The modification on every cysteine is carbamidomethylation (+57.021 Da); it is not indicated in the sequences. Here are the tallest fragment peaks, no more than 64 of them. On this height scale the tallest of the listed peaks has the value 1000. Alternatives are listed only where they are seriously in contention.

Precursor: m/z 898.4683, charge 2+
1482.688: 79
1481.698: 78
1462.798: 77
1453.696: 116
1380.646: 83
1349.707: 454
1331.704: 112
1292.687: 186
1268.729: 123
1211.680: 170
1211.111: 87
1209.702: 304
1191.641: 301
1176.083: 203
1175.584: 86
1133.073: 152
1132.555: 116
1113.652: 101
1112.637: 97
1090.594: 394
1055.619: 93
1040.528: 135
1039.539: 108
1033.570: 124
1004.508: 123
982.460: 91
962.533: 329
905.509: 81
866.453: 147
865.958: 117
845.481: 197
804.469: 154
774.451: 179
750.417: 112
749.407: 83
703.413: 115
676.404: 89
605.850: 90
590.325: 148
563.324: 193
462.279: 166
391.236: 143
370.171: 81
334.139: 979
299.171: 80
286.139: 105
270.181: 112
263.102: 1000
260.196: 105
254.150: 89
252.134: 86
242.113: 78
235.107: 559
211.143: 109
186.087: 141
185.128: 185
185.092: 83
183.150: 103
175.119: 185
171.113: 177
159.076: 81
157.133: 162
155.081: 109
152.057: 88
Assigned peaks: y2 +LK 260.196 | y3 +M 391.236 | y4 +A 462.279 | y5 +T 563.324 | y6 +L 676.404 | y8 +GA 804.469 | y9 +T 905.509 | y10 +G 962.533 | y11 +A 1033.570 | y12 +G 1090.594 | y13 +T 1191.641 | y14 +T 1292.687 | y15 +G 1349.707 | y16 +L 1462.798 | b2 +DF 263.102 | b3 +A 334.139 | y15-H2O 1331.704 | a2 235.107 | int. AL-CO 157.133 | int. GT 159.076 | int. LG 171.113 | int. AL 185.128 | int. GAG 186.087
Assignment: DFALGTTGAGTGALTAMLK (99%)
Modified residues: none
Molecular formula: C78H130N20O26S
Monoisotopic mass: 1794.9186 Da
Error: +1.9 ppm
Explained intensity: 56%
Bond coverage: 15 of 18
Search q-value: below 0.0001
From protein: Peptidase, T4 family (SPO0129, Q5LWS1)
Protein's organism: Ruegeria pomeroyi
Precursor neutral mass: 1794.922 Da

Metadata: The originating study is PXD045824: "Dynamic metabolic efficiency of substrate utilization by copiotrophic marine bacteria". Species in the dataset: Alteromonas macleodii and Ruegeria pomeroyi DSS-3. Sample details: strain: DSS-3; material: cells; medium: glucose + acetate. Peptides were generated by digestion with trypsin. MS/MS acquired on Orbitrap Fusion.